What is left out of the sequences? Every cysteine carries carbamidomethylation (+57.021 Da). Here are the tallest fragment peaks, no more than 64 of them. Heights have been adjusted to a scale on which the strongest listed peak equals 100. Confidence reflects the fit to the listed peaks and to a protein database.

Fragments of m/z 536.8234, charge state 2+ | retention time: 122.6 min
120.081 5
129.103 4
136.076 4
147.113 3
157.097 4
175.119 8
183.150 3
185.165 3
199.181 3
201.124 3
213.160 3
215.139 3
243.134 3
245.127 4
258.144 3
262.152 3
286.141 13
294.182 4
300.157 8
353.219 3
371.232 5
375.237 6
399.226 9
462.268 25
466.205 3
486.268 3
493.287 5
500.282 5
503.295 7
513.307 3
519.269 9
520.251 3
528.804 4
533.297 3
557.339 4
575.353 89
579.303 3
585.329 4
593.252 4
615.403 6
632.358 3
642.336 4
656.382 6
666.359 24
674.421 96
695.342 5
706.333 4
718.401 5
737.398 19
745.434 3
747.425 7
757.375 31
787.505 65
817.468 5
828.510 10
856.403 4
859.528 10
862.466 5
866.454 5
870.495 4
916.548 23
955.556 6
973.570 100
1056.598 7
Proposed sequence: VGELVLSLSR, 0.99
Calculated mass: 1071.6288 Da; Mass error: +3.2 ppm; Intensity explained: 66%; Cleavages seen: 9 of 9; Observed mass: 1071.632 Da
Identified fragments: y1 = 175.119, y2 = 262.152, y3 = 375.237, y4 = 462.268, y5 = 575.353, y6 = 674.421, y7 = 787.505, y8 = 916.548, y9 = 973.570, b2 = 157.097, b3 = 286.141, b4 = 399.226, y2-17 = 245.127, y5-18 = 557.339, y9-18 = 955.556, a2 = 129.103, a3 = 258.144, int(LV-28) = 185.165, int(LS) = 201.124, int(LV) = 213.160, int(EL-28) = 215.139, int(EL) = 243.134, int(GEL) = 300.157
Likely co-fragmented peptide: KLEAAEDIAYQLSR, charge 3, m/z 536.29; its peaks: b3 = 371.232, y4 = 503.295, b5 = 513.307, y5 = 666.359, y6 = 737.398, b7 = 757.375

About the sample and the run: Species listed for the study: Homo sapiens and Toxoplasma gondii RH. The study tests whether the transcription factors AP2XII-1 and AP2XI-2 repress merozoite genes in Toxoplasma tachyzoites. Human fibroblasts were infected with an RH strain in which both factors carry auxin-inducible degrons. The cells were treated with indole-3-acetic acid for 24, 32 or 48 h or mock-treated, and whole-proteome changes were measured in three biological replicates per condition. Experimental condition: strain: RH AP2XII-1 mAID / AP2XI-2 mAID; material: infected human foreskin fibroblast cells; genotype: AP2XII-1 and AP2XI-2 conditional double knockdown (auxin-inducible degron); treatment: indole-3-acetic acid (AP2 depletion); time: 48 h; medium: DMEM with 10% fetal bovine serum. Proteins were proteolysed with trypsin. Acquisition instrument: Q Exactive HF.